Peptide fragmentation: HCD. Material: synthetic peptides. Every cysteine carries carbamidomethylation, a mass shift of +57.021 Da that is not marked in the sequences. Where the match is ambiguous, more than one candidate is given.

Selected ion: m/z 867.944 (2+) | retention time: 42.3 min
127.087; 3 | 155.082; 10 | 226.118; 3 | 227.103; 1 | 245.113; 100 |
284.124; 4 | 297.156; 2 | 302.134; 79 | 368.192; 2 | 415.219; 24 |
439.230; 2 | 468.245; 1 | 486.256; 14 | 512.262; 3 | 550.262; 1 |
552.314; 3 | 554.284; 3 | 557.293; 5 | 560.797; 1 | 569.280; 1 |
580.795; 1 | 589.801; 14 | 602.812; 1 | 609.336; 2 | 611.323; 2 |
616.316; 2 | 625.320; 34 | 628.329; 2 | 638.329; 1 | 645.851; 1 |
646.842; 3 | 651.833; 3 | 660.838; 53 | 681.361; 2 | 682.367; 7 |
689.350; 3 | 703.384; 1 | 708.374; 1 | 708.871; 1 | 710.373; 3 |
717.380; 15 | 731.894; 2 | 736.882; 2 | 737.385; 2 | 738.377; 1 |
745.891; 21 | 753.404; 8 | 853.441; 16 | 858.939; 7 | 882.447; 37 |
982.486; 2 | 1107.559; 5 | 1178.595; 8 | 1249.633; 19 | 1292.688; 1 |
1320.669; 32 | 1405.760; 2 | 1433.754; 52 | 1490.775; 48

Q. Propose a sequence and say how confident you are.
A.
1. GGFLHGLAEPQAAALGPE: 99%

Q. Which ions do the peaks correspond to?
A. {"y2": 245.113, "y3": 302.134, "y4": 415.219, "y5": 486.256, "y6": 557.293, "y7": 628.329, "y9": 853.441, "y10": 982.486, "y15(2+)": 737.385, "b5": 512.262, "b6": 569.280, "b7": 682.367, "b8": 753.404, "b9": 882.447, "b11": 1107.559, "b11(2+)": 554.284, "b12": 1178.595, "b12(2+)": 589.801, "b13": 1249.633, "b13(2+)": 625.320, "b14": 1320.669, "b14(2+)": 660.838, "b15": 1433.754, "b15(2+)": 717.380, "b16": 1490.775, "b16(2+)": 745.891, "y2-18": 227.103, "y3-18": 284.124, "y5-18": 468.245, "y8-18": 738.377, "b12-18(2+)": 580.795, "b13-18(2+)": 616.316, "b14-18(2+)": 651.833, "b15-18(2+)": 708.374, "b15-17(2+)": 708.871, "b16-18(2+)": 736.882, "a15": 1405.760, "parent-18(2+)": 858.939, "int GP-28": 127.087, "int GP": 155.082, "int PQ": 226.118, "int PQA": 297.156, "int PQAA": 368.192, "int PQAAA": 439.230, "int PQAAAL": 552.314}

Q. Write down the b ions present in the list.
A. b5, b6, b7, b8, b9, b11, b12, b13, b14, b15 and b16.

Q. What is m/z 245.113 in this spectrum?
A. The annotation at m/z 245.113 is y2, which stands for the last 2 residues (PE), charge 1+.

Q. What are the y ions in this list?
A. y2, y3, y4, y5, y6, y7, y9, y10 and y15.